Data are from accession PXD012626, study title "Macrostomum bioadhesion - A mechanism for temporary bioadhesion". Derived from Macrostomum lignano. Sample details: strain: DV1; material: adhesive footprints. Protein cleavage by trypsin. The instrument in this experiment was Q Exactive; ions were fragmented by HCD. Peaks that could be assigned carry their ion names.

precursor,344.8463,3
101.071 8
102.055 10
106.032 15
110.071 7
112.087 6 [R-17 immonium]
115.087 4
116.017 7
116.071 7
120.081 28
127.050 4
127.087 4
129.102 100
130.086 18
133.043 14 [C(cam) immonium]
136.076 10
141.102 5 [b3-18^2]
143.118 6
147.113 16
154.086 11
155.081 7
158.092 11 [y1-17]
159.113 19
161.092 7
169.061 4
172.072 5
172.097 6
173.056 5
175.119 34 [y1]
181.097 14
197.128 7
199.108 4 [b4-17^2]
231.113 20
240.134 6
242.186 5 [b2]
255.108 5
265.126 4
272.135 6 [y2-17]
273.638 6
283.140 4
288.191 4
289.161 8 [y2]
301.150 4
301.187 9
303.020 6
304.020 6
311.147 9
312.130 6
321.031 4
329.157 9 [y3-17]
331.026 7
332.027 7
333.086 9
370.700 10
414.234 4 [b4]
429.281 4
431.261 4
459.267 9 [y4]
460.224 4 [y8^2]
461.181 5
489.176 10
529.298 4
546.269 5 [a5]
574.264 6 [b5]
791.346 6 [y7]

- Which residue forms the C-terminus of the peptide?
  Residue: arginine (R).

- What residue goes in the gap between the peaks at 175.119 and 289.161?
  Delta = 114.042; match: asparagine (N) (residue mass 114.043).

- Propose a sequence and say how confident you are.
  IKGDC(cam)IGNR, 99%

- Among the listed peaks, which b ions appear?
  b2, b4 and b5.

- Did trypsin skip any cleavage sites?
  Uncut after K2; total 1.

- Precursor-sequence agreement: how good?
  Computed m/z 344.8467, giving -1.1 ppm error.

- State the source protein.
  VWFA domain-containing protein (A0A1I8G8D6), residues 1312 to 1320 (not unique: other genes encoding it, 2).